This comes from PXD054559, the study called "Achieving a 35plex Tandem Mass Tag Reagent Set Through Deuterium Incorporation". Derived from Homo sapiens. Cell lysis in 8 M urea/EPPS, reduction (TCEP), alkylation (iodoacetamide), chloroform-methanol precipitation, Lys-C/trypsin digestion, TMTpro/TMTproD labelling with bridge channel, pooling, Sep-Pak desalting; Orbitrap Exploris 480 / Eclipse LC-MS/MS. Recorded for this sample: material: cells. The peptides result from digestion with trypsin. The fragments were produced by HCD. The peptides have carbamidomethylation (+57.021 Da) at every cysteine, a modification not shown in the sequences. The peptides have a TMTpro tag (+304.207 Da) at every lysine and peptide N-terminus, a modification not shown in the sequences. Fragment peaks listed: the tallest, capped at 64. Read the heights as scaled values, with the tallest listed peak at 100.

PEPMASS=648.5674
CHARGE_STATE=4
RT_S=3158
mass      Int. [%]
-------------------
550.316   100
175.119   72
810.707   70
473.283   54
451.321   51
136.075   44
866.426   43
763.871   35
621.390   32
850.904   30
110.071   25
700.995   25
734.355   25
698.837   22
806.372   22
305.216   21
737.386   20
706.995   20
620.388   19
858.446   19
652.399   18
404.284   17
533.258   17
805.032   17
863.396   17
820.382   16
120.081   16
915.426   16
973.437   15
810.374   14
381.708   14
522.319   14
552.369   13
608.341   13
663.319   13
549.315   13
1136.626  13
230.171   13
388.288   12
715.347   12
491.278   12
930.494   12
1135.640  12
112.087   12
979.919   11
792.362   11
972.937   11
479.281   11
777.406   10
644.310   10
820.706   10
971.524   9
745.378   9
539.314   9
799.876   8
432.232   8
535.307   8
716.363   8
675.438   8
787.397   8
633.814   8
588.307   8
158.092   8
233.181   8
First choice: not identified
Measured neutral mass: 2590.240 Da